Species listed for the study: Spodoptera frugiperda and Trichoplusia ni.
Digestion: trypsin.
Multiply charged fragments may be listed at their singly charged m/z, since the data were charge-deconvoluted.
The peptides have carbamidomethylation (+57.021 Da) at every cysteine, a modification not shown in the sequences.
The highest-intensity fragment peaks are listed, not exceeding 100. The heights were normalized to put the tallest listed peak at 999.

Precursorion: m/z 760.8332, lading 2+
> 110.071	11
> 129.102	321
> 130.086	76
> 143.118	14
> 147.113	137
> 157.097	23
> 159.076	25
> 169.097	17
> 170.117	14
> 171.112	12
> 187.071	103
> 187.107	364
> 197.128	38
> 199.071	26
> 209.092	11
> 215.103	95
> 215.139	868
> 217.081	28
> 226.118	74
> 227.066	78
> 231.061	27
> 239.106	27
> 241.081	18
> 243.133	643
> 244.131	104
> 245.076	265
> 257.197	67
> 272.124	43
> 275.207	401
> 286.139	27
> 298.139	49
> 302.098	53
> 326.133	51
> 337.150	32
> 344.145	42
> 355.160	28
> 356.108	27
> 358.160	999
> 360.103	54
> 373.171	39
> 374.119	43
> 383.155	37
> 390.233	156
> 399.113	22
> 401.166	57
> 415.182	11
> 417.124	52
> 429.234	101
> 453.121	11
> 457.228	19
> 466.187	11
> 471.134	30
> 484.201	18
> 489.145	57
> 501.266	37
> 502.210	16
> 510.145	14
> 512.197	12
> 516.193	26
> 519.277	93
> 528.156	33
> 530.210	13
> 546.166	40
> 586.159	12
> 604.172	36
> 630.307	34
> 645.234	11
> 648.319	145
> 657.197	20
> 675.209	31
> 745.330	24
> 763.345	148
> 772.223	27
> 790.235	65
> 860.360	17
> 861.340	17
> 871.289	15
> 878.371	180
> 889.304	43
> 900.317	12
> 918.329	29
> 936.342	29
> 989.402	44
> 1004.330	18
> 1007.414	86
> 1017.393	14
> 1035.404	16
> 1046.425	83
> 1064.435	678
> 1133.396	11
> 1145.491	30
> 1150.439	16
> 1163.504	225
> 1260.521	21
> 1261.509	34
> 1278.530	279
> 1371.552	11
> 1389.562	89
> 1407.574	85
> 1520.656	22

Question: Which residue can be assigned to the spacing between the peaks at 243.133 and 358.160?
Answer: The two peaks differ by 115.027; this matches aspartate (D), residue mass 115.027.

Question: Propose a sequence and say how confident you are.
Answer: {"IEDVGEDDEEDKK": "confident"}

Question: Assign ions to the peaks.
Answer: 129.102 [y1-H2O], 130.086 [y1-NH3], 147.113 [y1], 157.097 [internal VG], 159.076 [internal GE-CO], 187.071 [internal GE], 187.107 [internal DV-CO], 215.103 [internal DV], 215.139 [a2], 217.081 [internal ED-CO], 227.066 [internal ED-H2O], 231.061 [internal DD], 243.133 [b2], 244.131 [internal DK], 245.076 [internal ED], 257.197 [y2-H2O], 272.124 [internal DVG], 275.207 [y2], 286.139 [internal VGE], 302.098 [internal GED], 326.133 [internal EDV-H2O], 344.145 [internal EDV], 356.108 [internal DEE-H2O], 358.160 [b3], 360.103 [internal EDD], 373.171 [y6-H2O^2+], 374.119 [internal DEE], 390.233 [y3], 401.166 [internal EDVG], 417.124 [internal GEDD], 429.234 [a4], 457.228 [b4], 489.145 [internal EDDE], 501.266 [y4-H2O], 502.210 [internal EEDK], 519.277 [y4], 630.307 [y5-H2O], 648.319 [y5], 745.330 [y6-H2O], 763.345 [y6], 860.360 [y7-H2O], 861.340 [y7-NH3], 878.371 [y7], 989.402 [y8-H2O], 1007.414 [y8], 1046.425 [y9-H2O], 1064.435 [y9], 1145.491 [y10-H2O], 1163.504 [y10], 1260.521 [y11-H2O], 1261.509 [y11-NH3], 1278.530 [y11], 1389.562 [y12-H2O], 1407.574 [y12], 1520.656 [parent]

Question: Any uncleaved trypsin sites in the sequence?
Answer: The peptide has 1, after K12.

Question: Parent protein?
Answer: Heat shock protein 83 (A0A6M3Z4U2, Spodoptera frugiperda), residues 246 to 258; the same sequence is also encoded elsewhere (other genes: 2).

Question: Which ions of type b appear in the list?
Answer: b2, b3 and b4.